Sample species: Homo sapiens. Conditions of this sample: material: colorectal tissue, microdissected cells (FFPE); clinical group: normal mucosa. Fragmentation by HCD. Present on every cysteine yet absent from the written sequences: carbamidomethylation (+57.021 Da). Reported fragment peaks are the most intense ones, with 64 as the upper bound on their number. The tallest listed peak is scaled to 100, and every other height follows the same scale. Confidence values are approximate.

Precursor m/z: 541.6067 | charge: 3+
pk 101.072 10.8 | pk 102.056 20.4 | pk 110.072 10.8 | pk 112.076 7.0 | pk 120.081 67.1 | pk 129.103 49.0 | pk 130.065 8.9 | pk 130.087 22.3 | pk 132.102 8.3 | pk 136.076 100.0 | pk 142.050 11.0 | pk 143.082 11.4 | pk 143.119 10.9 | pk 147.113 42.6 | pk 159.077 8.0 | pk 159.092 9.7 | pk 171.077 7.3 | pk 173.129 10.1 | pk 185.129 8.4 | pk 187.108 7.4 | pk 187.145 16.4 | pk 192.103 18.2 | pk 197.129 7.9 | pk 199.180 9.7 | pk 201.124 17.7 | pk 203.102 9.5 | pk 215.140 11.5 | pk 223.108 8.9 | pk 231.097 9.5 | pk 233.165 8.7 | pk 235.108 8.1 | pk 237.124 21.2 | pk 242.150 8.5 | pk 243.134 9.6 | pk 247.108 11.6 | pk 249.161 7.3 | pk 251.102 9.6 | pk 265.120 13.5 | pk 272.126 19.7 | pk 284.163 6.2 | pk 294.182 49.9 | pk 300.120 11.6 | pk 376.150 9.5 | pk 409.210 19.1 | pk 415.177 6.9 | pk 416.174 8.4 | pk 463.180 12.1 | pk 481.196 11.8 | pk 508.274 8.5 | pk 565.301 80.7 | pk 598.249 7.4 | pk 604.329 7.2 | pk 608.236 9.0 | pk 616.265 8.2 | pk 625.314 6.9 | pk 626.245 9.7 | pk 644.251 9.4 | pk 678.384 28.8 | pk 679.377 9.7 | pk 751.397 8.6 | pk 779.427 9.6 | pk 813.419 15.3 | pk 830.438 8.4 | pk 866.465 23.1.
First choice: YTESYISTIGVDFK (99%)
Modifications: none
Chemical formula: C75H111N15O25
Calculated monoisotopic mass: 1621.7876 Da
Mass error: +6.6 ppm
Share of listed intensity explained: 72%
Stretches of unproven order: Y1-T2, E3-S4
Peaks accounted for: y1 147.113 | y2 294.182 | y3 409.210 | y4 508.274 | y5 565.301 | y6 678.384 | y7 779.427 | y8 866.465 | b2 265.120 | b4 481.196 | b5 644.251 | y1-H2O 129.103 | y1-NH3 130.087 | b2-H2O 247.108 | b3-H2O 376.150 | b4-H2O 463.180 | b5-H2O 626.245 | a2 237.124 | a5 616.265 | int IS-CO 173.129 | int TI-CO 187.145 | int TI-H2O 197.129 | int IS 201.124 | int TE-CO 203.102 | int TI 215.140 | int SY-CO 223.108 | int TE 231.097 | int SY 251.102 | int GVD 272.126 | E immonium 102.056 | F immonium 120.081 | Y immonium 136.076